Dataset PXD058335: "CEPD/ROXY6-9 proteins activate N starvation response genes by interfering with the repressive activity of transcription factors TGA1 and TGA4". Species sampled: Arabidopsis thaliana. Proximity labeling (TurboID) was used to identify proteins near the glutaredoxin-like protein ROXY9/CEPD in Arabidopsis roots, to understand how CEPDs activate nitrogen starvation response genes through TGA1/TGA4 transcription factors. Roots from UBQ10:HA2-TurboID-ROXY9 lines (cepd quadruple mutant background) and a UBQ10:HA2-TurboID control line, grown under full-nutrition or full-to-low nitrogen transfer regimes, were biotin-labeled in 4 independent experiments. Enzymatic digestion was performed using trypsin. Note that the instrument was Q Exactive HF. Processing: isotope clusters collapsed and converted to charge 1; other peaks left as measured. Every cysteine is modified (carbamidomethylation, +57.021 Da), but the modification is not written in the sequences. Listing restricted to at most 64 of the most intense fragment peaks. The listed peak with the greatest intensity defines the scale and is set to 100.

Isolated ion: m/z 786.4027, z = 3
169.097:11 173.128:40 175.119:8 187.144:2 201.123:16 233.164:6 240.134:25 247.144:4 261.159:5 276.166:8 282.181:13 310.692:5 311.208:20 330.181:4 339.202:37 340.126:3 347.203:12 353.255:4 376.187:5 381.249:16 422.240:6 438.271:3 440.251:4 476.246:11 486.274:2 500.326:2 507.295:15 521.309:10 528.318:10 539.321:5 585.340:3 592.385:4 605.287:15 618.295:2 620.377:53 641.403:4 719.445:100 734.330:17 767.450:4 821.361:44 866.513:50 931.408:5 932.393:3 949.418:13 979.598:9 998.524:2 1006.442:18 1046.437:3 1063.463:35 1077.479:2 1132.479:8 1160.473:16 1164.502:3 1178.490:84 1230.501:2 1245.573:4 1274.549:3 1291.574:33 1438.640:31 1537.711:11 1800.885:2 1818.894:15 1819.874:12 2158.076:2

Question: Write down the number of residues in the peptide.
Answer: 23 amino acid residues.

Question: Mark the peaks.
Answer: internal-PA at 169.097, a2 at 173.128, y1 at 175.119, b2 at 201.123, internal-FL-CO at 233.164, internal-PAA at 240.134, internal-VF at 247.144, internal-FL at 261.159, y2 at 276.166, internal-PAI at 282.181, y3-NH3 at 330.181, internal-VPAA at 339.202, y3 at 347.203, internal-FLS(fo) at 376.187, internal-VPAI at 381.249, b5-H2O at 422.240, b5 at 440.251, y4 at 476.246, internal-PAAVPA at 507.295, b6-H2O at 521.309, internal-PAIVF at 528.318, b6 at 539.321, y5 at 605.287, internal-PAIVFL at 641.403, y6 at 734.330, y7 at 821.361, y8-H2O at 931.408, y8-NH3 at 932.393, y8 at 949.418, y9 at 1006.442, y10-NH3 at 1046.437, y10 at 1063.463, y11-H2O at 1160.473, y11 at 1178.490, y12-NH3 at 1274.549, y12 at 1291.574, y13 at 1438.640, y14 at 1537.711, y17-H2O at 1800.885, y17 at 1818.894

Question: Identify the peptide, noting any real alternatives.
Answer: TVPAAVPAIVFLS(fo)GGQSEEEATR [0.90]

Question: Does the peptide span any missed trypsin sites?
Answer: No.

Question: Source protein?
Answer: Fructose-bisphosphate aldolase 6, cytosolic (FBA6, Q9SJQ9), residues 254 to 276; it is shared, with other genes numbering 3.

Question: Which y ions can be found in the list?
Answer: y1, y2, y3, y4, y5, y6, y7, y8, y9, y10, y11, y12, y13, y14 and y17.

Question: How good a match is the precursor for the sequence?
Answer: -2.0 ppm, based on a calculated m/z of 786.4043.